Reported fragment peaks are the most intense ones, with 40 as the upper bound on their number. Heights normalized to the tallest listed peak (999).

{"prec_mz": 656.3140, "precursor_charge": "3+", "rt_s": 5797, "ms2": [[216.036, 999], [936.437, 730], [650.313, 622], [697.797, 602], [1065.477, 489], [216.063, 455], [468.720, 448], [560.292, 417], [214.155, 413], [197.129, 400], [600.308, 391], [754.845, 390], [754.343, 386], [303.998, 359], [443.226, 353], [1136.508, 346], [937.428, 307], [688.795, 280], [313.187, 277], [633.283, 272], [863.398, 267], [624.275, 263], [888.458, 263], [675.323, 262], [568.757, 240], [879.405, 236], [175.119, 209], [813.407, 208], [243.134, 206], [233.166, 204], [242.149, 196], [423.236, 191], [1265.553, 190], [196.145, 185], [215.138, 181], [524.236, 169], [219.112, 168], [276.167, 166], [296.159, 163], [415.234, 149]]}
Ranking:
#1 QLAFLEEAEGGFDHFTR (confidence 99%)
Modifications: none
Precursor error: -1.0 ppm
Intensity explained: 72%
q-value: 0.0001
Protein match: 1,4-alpha-glucan branching enzyme (gbe1b, A0AB32T5K7)
Residues: 40-56
Taxon: Danio rerio
Neutral mass: 1965.920 Da
Order not fixed by the main ion series: Q1-L2, G11-F12
Peaks accounted for: 175.119 = y1, 276.167 = y2, 423.236 = y3, 560.292 = y4, 675.323 = y5, 879.405 = y7, 936.437 = y8, 468.720 = y8 2+, 1065.477 = y9, 1136.508 = y10, 568.757 = y10 2+, 1265.553 = y11, 633.283 = y11 2+, 697.797 = y12 2+, 754.343 = y13 2+, 863.398 = y15 2+, 242.149 = b2, 313.187 = b3, 524.236 = y9-H2O 2+, 624.275 = y11-H2O 2+, 688.795 = y12-H2O 2+, 296.159 = b3-NH3, 443.226 = b4-NH3, 813.407 = b7-H2O, 214.155 = a2, 650.313 = parent-H2O 3+, 215.138 = int. LE-CO, 219.112 = int. AF, 243.134 = int. LE, 754.845 = y13 2+ iso1

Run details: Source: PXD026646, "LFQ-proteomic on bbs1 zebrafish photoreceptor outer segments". The sample under study is from Danio rerio. Proteins were subjected to digestion with trypsin. Precursors were fragmented using HCD; instrument: Q Exactive HF.